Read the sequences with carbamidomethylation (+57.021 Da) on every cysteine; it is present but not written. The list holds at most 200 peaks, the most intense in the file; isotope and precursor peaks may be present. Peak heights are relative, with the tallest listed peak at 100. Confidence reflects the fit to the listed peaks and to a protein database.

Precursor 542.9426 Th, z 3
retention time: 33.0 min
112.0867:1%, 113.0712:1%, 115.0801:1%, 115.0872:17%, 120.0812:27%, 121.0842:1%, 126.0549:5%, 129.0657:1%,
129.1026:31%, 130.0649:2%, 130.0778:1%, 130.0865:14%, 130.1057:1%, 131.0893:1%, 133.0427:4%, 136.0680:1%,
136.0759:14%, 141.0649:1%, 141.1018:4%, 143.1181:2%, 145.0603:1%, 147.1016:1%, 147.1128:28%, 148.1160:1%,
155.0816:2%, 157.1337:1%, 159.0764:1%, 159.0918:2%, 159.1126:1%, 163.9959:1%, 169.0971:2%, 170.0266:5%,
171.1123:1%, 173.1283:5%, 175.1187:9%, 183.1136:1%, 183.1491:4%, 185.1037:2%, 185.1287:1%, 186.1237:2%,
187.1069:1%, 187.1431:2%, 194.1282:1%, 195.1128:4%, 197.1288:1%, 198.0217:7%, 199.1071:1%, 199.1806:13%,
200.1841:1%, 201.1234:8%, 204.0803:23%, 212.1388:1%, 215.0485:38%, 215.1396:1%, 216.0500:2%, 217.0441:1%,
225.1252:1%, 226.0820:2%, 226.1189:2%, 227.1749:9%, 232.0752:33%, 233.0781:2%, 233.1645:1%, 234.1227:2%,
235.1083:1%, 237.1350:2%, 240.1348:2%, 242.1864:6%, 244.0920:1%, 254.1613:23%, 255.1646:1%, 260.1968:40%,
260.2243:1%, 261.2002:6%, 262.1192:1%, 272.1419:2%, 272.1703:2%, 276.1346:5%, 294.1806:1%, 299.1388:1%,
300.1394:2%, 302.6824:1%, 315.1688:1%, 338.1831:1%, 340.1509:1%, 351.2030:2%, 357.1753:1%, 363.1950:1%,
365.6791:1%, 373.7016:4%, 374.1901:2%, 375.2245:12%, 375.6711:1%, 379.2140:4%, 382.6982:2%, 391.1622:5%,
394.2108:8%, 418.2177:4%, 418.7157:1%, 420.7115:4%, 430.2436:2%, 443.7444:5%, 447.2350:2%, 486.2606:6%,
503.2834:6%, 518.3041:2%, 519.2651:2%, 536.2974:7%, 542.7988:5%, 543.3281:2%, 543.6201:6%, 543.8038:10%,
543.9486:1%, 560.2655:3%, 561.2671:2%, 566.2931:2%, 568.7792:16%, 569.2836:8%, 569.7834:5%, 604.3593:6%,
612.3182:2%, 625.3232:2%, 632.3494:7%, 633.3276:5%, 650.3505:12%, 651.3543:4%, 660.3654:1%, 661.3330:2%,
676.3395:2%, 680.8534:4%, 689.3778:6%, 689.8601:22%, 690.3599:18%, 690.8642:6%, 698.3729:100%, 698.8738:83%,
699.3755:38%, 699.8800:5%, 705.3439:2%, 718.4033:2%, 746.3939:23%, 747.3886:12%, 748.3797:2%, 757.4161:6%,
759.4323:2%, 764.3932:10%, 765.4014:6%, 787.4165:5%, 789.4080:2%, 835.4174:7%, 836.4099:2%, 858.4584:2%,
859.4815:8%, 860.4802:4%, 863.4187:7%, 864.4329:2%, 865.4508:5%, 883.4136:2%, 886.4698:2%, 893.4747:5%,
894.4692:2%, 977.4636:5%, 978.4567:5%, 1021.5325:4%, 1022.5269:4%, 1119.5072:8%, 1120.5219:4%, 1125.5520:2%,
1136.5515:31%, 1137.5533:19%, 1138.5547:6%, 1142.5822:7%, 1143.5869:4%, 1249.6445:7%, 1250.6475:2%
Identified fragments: none made
Top hit: not identified
Precursor neutral mass: 1625.806 Da

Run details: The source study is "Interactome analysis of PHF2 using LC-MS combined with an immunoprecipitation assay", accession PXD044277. This sample is of Homo sapiens origin. Recorded for this sample: strain: HepG2; material: cells; genotype: overexpression of Flag/SBP-tagged PHF2; extract: anti-Flag affinity pull-down; treatment: bait: Flag/SBP-PHF2. The peptides result from digestion with trypsin. Precursors were fragmented using HCD; instrument: Q Exactive.